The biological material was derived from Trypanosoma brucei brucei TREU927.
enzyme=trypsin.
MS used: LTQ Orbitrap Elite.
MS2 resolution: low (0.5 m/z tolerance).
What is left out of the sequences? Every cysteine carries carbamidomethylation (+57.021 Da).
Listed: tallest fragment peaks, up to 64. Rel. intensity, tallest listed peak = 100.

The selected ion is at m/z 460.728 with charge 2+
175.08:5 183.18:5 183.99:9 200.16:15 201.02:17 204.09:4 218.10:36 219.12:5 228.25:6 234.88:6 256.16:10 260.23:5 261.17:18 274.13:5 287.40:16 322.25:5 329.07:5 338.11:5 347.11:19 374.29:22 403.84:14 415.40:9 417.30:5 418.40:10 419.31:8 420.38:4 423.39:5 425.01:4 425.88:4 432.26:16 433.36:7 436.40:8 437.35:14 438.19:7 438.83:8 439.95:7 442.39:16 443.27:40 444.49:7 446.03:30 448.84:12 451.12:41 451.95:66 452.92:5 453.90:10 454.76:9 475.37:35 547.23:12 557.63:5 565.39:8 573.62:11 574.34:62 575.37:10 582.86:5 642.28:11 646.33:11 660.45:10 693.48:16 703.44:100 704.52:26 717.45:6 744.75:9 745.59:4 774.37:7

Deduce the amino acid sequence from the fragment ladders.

Neutral precursor mass: 919.441 Da, from m/z 460.728 at charge 2+.

y ladder, starting at 19.018 for water plus a proton, read from the C-terminus:
y2 204.09: +185.07 = a gap that fits A + N, or G + K/Q (order open)
y3 261.17: +57.08 = G
y4 374.29: +113.12 = L/I
y5 475.37: +101.08 = T
y6 574.34: +98.97 = V
y7 703.44: +129.10 = E
Last y ion to MH+: 217.01 = a gap that fits C(+57.02) + G (order open)

b-ion ladder, read starting at the N-terminus, from a single proton (1.007):
b2 218.10: +217.09 = a gap that fits C(+57.02) + G (order open)
b3 347.11: +129.01 = E
b5 547.23: +200.12 = a gap that fits A + E, or L/I + S, or T + V (order open)
b6 660.45: +113.22 = L/I
b7 717.45: +57.00 = G
b8 774.37: +56.92 = G
What remains between the final b ion and the whole peptide (MH+, less water)? 128.07 = K/Q

So far the sequence reads <gap 217.09>EVTLGG(K/Q), with masses in place of the unread parts. L = Leu or Ile.

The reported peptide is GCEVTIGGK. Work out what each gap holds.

217.09 Da is GC[Carbamidomethyl], whose residues add up to 217.052.
Its calculated mass is 919.443 Da, and the precursor gives 919.441.

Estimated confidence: 99%
Ion assignments:
204.09 → y2
218.10 → b2
261.17 → y3
329.07 → b3-H2O
347.11 → b3
374.29 → y4
432.26 → y8++
451.95 → prec-H2O++
475.37 → y5
547.23 → b5
574.34 → y6
575.37 → y6 13C
642.28 → b6-H2O
660.45 → b6
703.44 → y7
704.52 → y7 13C
717.45 → b7
774.37 → b8